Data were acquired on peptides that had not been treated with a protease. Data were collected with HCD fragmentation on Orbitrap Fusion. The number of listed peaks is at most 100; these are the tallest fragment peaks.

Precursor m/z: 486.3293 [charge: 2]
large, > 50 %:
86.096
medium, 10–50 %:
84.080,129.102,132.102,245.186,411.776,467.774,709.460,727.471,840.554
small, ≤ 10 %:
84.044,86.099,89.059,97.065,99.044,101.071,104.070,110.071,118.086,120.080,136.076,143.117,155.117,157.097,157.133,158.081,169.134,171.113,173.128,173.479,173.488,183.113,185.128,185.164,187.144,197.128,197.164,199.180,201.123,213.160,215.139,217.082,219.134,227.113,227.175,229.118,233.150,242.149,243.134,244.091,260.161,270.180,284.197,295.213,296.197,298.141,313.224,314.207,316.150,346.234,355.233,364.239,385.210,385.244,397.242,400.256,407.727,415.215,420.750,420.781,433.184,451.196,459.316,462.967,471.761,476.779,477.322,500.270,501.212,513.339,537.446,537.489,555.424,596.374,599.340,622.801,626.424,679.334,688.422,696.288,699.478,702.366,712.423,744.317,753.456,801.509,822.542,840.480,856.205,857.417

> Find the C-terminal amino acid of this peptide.
Leucine or isoleucine, L/I.

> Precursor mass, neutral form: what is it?
The value is 970.644 Da, the product of (m/z − 1.00728) and 2.

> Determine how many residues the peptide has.
Length: 9 residues.

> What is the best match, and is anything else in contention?
KALSLLTLL
Confidence: almost certain, 99%

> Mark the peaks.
{"immonium K-NH3": 84.080, "immonium L/I": 86.096, "y1": 132.102, "int AL-CO": 157.133, "int LS-CO": 173.128, "b2-NH3": 183.113, "int AL": 185.128, "int LT-CO": 187.144, "int LT-H2O": 197.128, "int LS": 201.123, "int LT": 215.139, "y2-H2O": 227.175, "y2": 245.186, "b3-H2O": 295.213, "b3-NH3": 296.197, "b3": 313.224, "int LSL": 314.207, "y3": 346.234, "b7-H2O 2+": 355.233, "b7 2+": 364.239, "int ALSL": 385.244, "b4": 400.256, "b8-H2O 2+": 411.776, "b8 2+": 420.781, "y4": 459.316, "prec-H2O 2+": 477.322, "b5": 513.339, "b6": 626.424, "a7": 699.478, "b7-H2O": 709.460, "b7": 727.471, "b8-H2O": 822.542, "b8": 840.554}

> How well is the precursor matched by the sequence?
Calculated m/z: 486.3286; error: +1.4 ppm.

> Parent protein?
Protein TASOR (TASOR, Q9UK61), residues 1384 to 1392.

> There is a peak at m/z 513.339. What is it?
m/z 513.339 is labelled b5, which refers to the first 5 residues (KALSL), charge 1+.

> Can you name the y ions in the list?
y1, y2, y3 and y4.